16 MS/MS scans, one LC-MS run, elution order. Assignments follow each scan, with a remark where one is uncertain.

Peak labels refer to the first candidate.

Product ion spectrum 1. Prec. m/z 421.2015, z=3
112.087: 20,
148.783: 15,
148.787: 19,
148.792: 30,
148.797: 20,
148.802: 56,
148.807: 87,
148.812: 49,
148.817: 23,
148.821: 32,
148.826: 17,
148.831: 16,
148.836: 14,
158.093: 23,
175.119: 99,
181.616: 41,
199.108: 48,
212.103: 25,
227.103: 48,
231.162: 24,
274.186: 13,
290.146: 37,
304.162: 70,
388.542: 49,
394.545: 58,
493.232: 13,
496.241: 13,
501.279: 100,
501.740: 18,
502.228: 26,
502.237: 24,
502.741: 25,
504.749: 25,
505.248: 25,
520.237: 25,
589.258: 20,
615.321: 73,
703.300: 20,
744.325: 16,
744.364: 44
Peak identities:
112.087 immonium R-NH3
158.093 y1-NH3
175.119 y1
231.162 b1 2+
304.162 y2
388.542 p-H3PO4 3+
502.228 y4-H2O
520.237 y4
589.258 y5-H3PO4
703.300 y6-H3PO4
Match: [TMTpro]-RNS[Phospho]SEER
Estimated confidence: 0.60
Alternative assignments: [TMTpro]-RNSS[Phospho]EER (0.35)
Positional isomers that this scan does not fully resolve.
Observed mass: 1260.583 Da

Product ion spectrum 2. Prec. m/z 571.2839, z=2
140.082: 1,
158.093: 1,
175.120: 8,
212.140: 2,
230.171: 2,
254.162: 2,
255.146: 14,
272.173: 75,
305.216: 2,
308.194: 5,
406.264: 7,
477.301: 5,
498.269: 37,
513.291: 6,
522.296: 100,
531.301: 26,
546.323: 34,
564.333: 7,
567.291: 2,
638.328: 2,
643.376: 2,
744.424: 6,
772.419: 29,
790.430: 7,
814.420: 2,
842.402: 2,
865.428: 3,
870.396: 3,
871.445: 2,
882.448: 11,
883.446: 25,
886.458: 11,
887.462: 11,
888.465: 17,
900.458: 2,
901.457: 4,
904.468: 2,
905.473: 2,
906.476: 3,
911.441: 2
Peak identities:
158.093 y1-NH3
175.120 y1
254.162 y2-H2O
255.146 y2-NH3
272.173 y2
305.216 intact tag
406.264 b1
477.301 b2
498.269 y4
522.296 p-H3PO4 2+
546.323 b3-H3PO4
567.291 y5-H3PO4
638.328 y6-H3PO4
643.376 b4-H3PO4
772.419 b5-H3PO4
842.402 a5
870.396 b5
Match: [TMTpro]-TAS[Phospho]PEPR
Estimated confidence: 0.99
Alternative assignments: none
Matched intensity: 67%; Bonds covered: 5 of 6; Observed mass: 1140.553 Da

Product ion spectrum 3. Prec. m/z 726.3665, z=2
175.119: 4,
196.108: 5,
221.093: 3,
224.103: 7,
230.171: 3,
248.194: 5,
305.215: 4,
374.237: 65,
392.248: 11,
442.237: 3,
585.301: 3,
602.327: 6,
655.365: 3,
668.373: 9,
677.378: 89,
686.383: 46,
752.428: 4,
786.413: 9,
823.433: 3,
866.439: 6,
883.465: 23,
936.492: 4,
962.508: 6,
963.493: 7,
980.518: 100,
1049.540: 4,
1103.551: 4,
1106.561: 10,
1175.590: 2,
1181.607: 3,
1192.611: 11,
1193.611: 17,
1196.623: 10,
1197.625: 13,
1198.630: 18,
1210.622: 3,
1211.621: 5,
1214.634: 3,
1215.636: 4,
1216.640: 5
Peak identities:
175.119 y1
305.215 intact tag
442.237 y8 2+
585.301 y5-NH3
602.327 y5
677.378 p-H3PO4 2+
752.428 b5-H3PO4
786.413 y7
866.439 y8-NH3
883.465 y8
962.508 y9-H2O
963.493 y9-NH3
980.518 y9
Match: [TMTpro]-S[Phospho]PPPSPTTQR
Estimated confidence: 0.99
Alternative assignments: none
Matched intensity: 49%; Bonds covered: 5 of 9; Observed mass: 1450.718 Da

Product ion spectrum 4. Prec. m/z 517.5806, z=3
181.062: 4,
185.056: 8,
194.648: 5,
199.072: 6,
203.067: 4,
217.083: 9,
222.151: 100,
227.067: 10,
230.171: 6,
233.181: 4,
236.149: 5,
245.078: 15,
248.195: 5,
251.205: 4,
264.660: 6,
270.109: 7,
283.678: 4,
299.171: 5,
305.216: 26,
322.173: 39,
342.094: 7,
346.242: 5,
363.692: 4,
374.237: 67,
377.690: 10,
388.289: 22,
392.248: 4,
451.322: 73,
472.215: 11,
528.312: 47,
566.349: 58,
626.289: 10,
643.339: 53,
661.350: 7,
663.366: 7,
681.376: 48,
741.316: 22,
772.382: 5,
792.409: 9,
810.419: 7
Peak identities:
217.083 int. DE-CO
227.067 int. DE-H2O
245.078 int. DE
270.109 int. PGD
283.678 y2 2+
305.216 intact tag
451.322 y1
472.215 b1
528.312 b3-H3PO4
566.349 y2
626.289 b3
643.339 b4-H3PO4
663.366 y3-H2O
681.376 y3
741.316 b4
772.382 b5-H3PO4
792.409 y4-H2O
810.419 y4
Match: [TMTpro]-S[Phospho]PGDEDDK[TMTpro]
Estimated confidence: 0.99
Alternative assignments: none
Matched intensity: 56%; Bonds covered: 6 of 7; Observed mass: 1549.720 Da

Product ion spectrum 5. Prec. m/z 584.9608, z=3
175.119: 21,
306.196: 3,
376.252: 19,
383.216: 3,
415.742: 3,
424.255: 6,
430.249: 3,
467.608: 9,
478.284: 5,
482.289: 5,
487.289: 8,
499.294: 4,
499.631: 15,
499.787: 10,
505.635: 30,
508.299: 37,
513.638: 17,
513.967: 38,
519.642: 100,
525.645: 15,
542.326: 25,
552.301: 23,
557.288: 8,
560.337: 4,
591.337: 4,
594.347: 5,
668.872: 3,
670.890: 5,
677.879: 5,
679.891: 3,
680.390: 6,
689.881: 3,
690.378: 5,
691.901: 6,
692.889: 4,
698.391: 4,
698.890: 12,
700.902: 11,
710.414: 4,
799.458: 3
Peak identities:
175.119 y1
376.252 b1
424.255 y7-H3PO4 2+
482.289 b7-H3PO4 2+
508.299 y9-H3PO4 2+
542.326 b3-H3PO4
552.301 p-H3PO4 3+
557.288 y9 2+
594.347 y5-H3PO4
710.414 b5-H3PO4
Match: [TMTpro]-APS[Phospho]PAPRPPS[Phospho]RR
Estimated confidence: 0.90
Alternative assignments: none
Matched intensity: 31%; Bonds covered: 3 of 11; Observed mass: 1751.861 Da

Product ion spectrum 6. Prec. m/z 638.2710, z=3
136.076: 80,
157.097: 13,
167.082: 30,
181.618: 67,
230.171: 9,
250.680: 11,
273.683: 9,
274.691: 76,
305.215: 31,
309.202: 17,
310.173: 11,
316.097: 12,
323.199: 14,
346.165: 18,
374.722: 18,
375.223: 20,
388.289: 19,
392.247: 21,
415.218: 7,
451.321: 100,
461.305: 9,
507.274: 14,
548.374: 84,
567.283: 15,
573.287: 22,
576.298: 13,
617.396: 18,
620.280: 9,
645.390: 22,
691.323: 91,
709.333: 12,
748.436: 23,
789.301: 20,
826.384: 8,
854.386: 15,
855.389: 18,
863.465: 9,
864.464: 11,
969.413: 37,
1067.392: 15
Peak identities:
136.076 immonium Y
274.691 y2 2+
305.215 intact tag
309.202 y3-H3PO4 2+
374.722 y4-H3PO4 2+
392.247 b1
451.321 y1
507.274 b2
548.374 y2
576.298 b3-H3PO4
617.396 y3-H3PO4
691.323 b4-H3PO4
748.436 y4-H3PO4
789.301 b4
854.386 b5-H3PO4
863.465 y5-H3PO4
969.413 b6-H3PO4
1067.392 b6
Match: [TMTpro]-SDS[Phospho]DYDMS[Phospho]PK[TMTpro]
Estimated confidence: 0.99
Alternative assignments: none
Matched intensity: 65%; Bonds covered: 6 of 9; Observed mass: 1911.791 Da

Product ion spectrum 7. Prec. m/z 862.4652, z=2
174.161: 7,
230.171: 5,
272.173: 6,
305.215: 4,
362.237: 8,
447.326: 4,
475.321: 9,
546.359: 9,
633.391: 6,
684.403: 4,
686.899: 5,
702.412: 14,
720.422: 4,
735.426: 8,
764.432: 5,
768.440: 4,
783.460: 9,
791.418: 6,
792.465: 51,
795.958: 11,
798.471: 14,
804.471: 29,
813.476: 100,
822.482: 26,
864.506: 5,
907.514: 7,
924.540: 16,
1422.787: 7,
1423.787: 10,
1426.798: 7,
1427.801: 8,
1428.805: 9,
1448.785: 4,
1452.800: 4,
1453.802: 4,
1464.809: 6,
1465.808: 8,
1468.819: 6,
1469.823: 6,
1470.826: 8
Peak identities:
272.173 y2
305.215 intact tag
362.237 b1
447.326 a2
475.321 b2
546.359 b3
633.391 b4
702.412 b5-H3PO4
813.476 p-H3PO4 2+
907.514 y9-NH3
924.540 y9
Match: [TMTpro]-GLASS[Phospho]PTGGALRPR
Estimated confidence: 0.90
Alternative assignments: none
Matched intensity: 39%; Bonds covered: 6 of 13; Observed mass: 1722.916 Da

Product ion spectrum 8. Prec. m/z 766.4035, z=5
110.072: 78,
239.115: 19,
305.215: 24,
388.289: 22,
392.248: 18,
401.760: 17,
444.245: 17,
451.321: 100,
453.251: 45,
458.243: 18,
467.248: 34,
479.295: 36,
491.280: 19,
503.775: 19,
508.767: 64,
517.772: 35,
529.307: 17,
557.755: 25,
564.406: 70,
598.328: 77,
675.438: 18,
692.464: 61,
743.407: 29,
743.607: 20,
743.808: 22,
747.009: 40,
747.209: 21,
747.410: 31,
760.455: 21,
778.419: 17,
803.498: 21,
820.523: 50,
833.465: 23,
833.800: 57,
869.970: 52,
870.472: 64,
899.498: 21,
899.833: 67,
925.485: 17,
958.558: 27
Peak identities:
110.072 immonium H
239.115 int. TH
305.215 intact tag
392.248 b1
451.321 y1
467.248 b6-H3PO4 2+
479.295 y5 2+
517.772 b7-H3PO4 2+
529.307 b2
557.755 b7-H2O 2+
564.406 y2
598.328 b3-H3PO4
675.438 y3-NH3
692.464 y3
760.455 int. PETK[TMTpro]
803.498 y4-NH3
820.523 y4
833.465 y16 3+
833.800 y16 3+ 13C
869.970 y12 2+
870.472 y12 2+ 13C
899.498 y18 3+
899.833 y18 3+ 13C
958.558 int. PTPETK[TMTpro]
Match: [TMTpro]-SHS[Phospho]PTHTPTPETK[TMTpro]PPTEDELHQQIK[TMTpro]
Estimated confidence: 0.95
Alternative assignments: none
Matched intensity: 71%; Bonds covered: 10 of 24; Observed mass: 3826.981 Da

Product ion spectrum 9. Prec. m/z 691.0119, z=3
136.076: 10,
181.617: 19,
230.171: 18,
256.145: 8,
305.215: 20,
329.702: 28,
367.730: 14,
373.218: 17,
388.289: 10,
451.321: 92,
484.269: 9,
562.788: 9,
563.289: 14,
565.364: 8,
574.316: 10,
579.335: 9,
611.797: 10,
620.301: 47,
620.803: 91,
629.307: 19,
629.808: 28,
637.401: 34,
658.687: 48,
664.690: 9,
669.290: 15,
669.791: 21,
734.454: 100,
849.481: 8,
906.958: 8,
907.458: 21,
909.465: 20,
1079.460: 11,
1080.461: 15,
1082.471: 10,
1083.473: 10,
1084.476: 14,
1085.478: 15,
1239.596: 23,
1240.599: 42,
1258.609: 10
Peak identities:
136.076 immonium Y
305.215 intact tag
329.702 b3-H3PO4 2+
367.730 y3 2+
373.218 b4-H3PO4 2+
451.321 y1
562.788 b7-H3PO4 2+
620.301 b8-H3PO4 2+
637.401 y2
669.290 b8 2+
669.791 b8 2+ 13C
734.454 y3
849.481 y4
1239.596 b8-H3PO4
Match: [TMTpro]-RQS[Phospho]SSYEDPWK[TMTpro]
Estimated confidence: 0.90
Alternative assignments: [TMTpro]-RQSS[Phospho]SYEDPWK[TMTpro] (0.05)
Positional isomers that this scan does not fully resolve.
Matched intensity: 47%; Bonds covered: 4 of 10; Observed mass: 2070.014 Da

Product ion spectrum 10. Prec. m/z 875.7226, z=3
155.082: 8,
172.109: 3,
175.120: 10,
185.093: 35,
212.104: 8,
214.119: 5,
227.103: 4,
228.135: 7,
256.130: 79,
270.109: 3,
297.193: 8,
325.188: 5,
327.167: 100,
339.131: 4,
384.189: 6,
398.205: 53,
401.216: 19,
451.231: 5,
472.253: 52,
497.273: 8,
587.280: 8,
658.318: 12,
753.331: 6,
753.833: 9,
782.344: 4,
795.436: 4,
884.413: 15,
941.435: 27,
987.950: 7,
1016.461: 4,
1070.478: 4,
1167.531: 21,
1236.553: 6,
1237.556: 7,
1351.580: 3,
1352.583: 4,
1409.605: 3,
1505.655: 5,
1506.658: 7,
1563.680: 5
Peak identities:
155.082 int. GP
175.120 y1
185.093 b2
212.104 int. GPG
214.119 int. AAA
227.103 int. PE
228.135 a3
256.130 b3
270.109 int. PGD
325.188 int. AVGP
327.167 b4
384.189 y3-NH3
398.205 b5
401.216 y3
472.253 y4
497.273 b6
587.280 y5
658.318 y6
753.331 y15-H3PO4 2+
753.833 y15-H3PO4 2+ 13C
884.413 y8
941.435 y9
1070.478 y10
1167.531 y11
1236.553 y12-H3PO4
1237.556 y12-H3PO4 13C
1351.580 y13-H3PO4
1352.583 y13-H3PO4 13C
1505.655 y15-H3PO4
1506.658 y15-H3PO4 13C
Match: [Acetyl]-AAAAAVGPGLGSGPGDS[Phospho]PEGPEADAPER
Estimated confidence: 0.99
Alternative assignments: none
Matched intensity: 92%; Bonds covered: 14 of 27; Observed mass: 2624.146 Da

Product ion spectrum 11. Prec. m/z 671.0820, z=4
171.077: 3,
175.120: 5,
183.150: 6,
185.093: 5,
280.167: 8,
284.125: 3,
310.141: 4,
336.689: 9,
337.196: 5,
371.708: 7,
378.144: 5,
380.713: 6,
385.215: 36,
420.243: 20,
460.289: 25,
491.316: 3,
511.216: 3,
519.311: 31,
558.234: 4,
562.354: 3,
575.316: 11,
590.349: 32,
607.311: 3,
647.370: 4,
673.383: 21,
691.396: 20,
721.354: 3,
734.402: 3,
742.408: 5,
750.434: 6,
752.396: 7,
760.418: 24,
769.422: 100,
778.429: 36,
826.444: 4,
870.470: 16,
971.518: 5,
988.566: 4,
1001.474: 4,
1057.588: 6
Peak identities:
175.120 y1
185.093 int. SP
284.125 int. PDA
310.141 int. PPD
336.689 y6 2+
378.144 int. PIS[Phospho]
385.215 y7 2+
420.243 b1
460.289 y4
491.316 a2
519.311 b2
562.354 a3
575.316 y5
590.349 b3
673.383 b4-H2O
691.396 b4
750.434 a5
752.396 y7-NH3
760.418 b5-H2O
769.422 y7
778.429 b5
870.470 y8
971.518 y9
988.566 b7
1057.588 b8-H3PO4
Match: [TMTpro]-DVATSPIS[Phospho]PTENNTTPPDALTR
Estimated confidence: 0.95
Alternative assignments: none
Matched intensity: 87%; Bonds covered: 13 of 21; Observed mass: 2680.299 Da

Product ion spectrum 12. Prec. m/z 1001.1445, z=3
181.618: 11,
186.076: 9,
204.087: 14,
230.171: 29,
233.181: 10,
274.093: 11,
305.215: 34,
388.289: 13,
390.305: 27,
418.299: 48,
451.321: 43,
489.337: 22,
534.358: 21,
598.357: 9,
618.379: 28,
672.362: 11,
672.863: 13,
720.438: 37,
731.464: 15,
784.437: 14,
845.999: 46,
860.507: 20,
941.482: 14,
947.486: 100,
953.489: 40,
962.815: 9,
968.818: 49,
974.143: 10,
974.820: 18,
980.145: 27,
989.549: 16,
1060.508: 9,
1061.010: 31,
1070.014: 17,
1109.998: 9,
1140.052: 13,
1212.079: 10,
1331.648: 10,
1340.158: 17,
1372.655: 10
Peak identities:
305.215 intact tag
390.305 a1
418.299 b1
451.321 y1
489.337 b2
534.358 y2-CH4SO
598.357 y2
618.379 b3
672.362 b9-H3PO4 2+
672.863 b9-H3PO4 2+ 13C
720.438 y3-CH4SO
731.464 b4
784.437 y3
860.507 b5
989.549 b6
1060.508 b17-H3PO4 2+
Match: [TMTpro]-IAELEEERS[Phospho]QGSTSNSDWM[Oxidation]K[TMTpro]
Estimated confidence: 0.65
Alternative assignments: [TMTpro]-IAELEEERSQGSTSNS[Phospho]DWM[Oxidation]K[TMTpro] (0.10); [TMTpro]-IAELEEERSQGSTS[Phospho]NSDWM[Oxidation]K[TMTpro] (0.10); [TMTpro]-IAELEEERSQGS[Phospho]TSNSDWM[Oxidation]K[TMTpro] (0.10)
Positional isomers that this scan does not fully resolve.
Observed mass: 3000.412 Da

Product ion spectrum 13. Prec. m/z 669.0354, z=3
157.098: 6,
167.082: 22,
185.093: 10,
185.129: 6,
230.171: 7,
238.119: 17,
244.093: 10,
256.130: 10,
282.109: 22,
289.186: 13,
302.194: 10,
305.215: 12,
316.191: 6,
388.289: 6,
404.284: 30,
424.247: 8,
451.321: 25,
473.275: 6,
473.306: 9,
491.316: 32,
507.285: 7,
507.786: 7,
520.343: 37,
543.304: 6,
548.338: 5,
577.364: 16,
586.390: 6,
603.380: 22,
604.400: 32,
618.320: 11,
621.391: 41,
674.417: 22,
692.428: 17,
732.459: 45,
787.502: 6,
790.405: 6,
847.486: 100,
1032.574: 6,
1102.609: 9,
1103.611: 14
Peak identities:
157.098 int. PS-CO
167.082 int. PS-H2O
185.093 int. PS
185.129 int. AL
238.119 int. PSA-H2O
244.093 int. QD
256.130 int. PSA
305.215 intact tag
404.284 b1
451.321 y1
473.306 b2-H2O
491.316 b2
520.343 y2-H3PO4
586.390 b3-H2O
604.400 b3
618.320 y2
621.391 y3-H3PO4
692.428 y4-H3PO4
732.459 b4
790.405 y4
847.486 b5
1102.609 b8
Match: [TMTpro]-VSLQDPSALATS[Phospho]K[TMTpro]
Estimated confidence: 0.99
Alternative assignments: none
Matched intensity: 72%; Bonds covered: 9 of 12; Observed mass: 2004.084 Da

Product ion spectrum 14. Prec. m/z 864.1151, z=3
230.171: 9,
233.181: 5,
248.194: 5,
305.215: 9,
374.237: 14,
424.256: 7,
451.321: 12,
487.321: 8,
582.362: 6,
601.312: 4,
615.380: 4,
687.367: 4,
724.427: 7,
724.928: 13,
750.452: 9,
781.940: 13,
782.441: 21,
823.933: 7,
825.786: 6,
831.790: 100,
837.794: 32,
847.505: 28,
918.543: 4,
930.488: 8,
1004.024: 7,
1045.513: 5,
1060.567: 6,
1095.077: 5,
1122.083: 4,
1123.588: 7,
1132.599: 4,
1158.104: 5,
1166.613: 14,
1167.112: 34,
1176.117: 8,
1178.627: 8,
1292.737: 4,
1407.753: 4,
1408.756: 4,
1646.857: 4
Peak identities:
305.215 intact tag
424.256 y5 2+
451.321 y1
487.321 b2-H3PO4
582.362 y2
601.312 b9-H3PO4 2+
615.380 b4-H3PO4
724.427 y10 2+
750.452 y4
781.940 y11 2+
782.441 y11 2+ 13C
847.505 y5
918.543 y6
930.488 b7-H3PO4
1045.513 b8-H3PO4
Match: [TMTpro]-S[Phospho]IGAAEDDRPYLAPPAMK[TMTpro]
Estimated confidence: 0.99
Alternative assignments: none
Matched intensity: 32%; Bonds covered: 7 of 17; Observed mass: 2589.323 Da

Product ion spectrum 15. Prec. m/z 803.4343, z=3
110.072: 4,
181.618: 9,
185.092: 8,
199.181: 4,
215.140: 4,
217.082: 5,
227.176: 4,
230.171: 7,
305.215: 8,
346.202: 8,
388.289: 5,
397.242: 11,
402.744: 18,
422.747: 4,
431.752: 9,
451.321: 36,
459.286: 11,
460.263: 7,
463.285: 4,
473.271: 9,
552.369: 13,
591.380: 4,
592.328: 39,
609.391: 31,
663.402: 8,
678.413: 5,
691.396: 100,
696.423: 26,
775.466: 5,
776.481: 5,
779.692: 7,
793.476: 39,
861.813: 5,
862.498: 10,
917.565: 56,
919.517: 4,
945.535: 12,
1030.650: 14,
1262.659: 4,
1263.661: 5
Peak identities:
185.092 int. PS
199.181 int. II-CO
215.140 int. IT
217.082 int. TD
227.176 int. II
305.215 intact tag
397.242 y5 2+
431.752 y6-H3PO4 2+
451.321 y1
463.285 b2
552.369 y2
591.380 y3-H2O
592.328 b3
609.391 y3
663.402 a4
678.413 y4-H2O
691.396 b4
696.423 y4
775.466 y5-H2O
793.476 y5
862.498 y6-H3PO4
917.565 b6
1030.650 b7
Match: [TMTpro]-GTEVIIITTDTS[Phospho]PSGTK[TMTpro]
Estimated confidence: 0.95
Alternative assignments: none
Matched intensity: 78%; Bonds covered: 10 of 16; Observed mass: 2407.281 Da

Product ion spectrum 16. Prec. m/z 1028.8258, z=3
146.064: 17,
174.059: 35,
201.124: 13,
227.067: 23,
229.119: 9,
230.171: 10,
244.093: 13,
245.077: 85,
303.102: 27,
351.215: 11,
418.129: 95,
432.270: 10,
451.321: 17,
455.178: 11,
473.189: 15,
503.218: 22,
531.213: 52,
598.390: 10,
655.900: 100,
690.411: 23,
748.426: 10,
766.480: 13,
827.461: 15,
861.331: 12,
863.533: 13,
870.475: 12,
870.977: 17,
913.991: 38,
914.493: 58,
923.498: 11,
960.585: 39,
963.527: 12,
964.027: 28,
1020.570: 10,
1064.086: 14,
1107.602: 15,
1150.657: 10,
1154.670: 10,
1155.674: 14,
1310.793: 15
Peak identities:
146.064 a1
174.059 b1
201.124 int. SL
227.067 int. ED-H2O
229.119 int. DI
244.093 int. DQ
245.077 int. ED
303.102 b2
351.215 int. PPR
418.129 b3
432.270 y5 2+
451.321 y1
473.189 int. EDID
503.218 a4
531.213 b4
598.390 y2
655.900 y9 2+
690.411 y10-H3PO4 2+
766.480 y4
861.331 b7
863.533 y5
870.475 y14-H3PO4 2+
870.977 y14-H3PO4 2+ 13C
913.991 y15-H3PO4 2+
914.493 y15-H3PO4 2+ 13C
960.585 y6
963.527 y16-H3PO4 2+
964.027 y16-H3PO4 2+ 13C
1310.793 y9
Match: [Acetyl]-MEDIDQSSLVSSSADS[Phospho]PPRPPPAFK[TMTpro]
Estimated confidence: 0.95
Alternative assignments: none
Matched intensity: 87%; Bonds covered: 11 of 24; Observed mass: 3083.456 Da

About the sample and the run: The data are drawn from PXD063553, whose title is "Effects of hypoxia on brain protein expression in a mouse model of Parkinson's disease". Biological source: Mus musculus. Sample conditions: strain: C57BL/6J; material: substantia nigra; extract: phosphopeptide enrichment (Fe-NTA); method: TMTpro multiplex, Orbitrap LC-MS/MS; mixed conditions: alpha-synuclein monomer or preformed fibril injection, normoxia (21% oxygen) or hypoxia (11% oxygen). The proteins had been digested by trypsin. The technique used to fragment the peptides was HCD.